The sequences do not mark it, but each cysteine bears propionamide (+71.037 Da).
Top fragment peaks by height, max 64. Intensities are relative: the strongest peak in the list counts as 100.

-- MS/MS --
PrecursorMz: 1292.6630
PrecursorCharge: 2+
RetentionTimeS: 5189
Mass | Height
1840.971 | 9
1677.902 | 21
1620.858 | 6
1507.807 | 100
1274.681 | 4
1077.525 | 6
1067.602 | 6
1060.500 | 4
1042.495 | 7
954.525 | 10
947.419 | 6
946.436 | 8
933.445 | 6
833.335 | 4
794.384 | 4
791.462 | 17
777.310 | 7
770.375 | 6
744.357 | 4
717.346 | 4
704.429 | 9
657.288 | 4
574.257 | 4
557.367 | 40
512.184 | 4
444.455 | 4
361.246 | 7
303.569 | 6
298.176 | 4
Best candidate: GIISDGNSYGIPDDLLYSFPVTIK
Reliability: 90%
Modifications: none
Chemical formula: C119H182N26O38
Monoisotopic mass: 2583.3108 Da
Precursor error: +0.2 ppm
Matched intensity: 82%
Bonds covered: 10 of 23
Observed mass: 2583.311 Da
Termini: one end was not made by the enzyme
Order not fixed by the main ion series: G1-S8, P12-L15, P20-V21, T22-K24
Matched peaks:
- y13, 1507.81
- y5, 557.37
- y15, 1677.90
- y7, 791.46
- y8, 954.53
- y6, 704.43
- y16, 1840.97
- b10-H2O, 946.44
- y3, 361.25
- y14, 1620.86
- b10-NH3, 947.42
- b11, 1077.53
- y9, 1067.60
- int. PVT, 298.18
- b8, 744.36
- b11-NH3, 1060.50
- int. PDDLLY, 717.35

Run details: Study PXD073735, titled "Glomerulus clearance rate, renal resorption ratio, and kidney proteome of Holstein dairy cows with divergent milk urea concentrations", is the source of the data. Organism of origin: Bos taurus. Recorded for this sample: strain: German Holstein; material: kidney cortex and medulla; medium: total mixed ration, 15% crude protein. Digestion protease: trypsin. The instrument used was Q Exactive HF.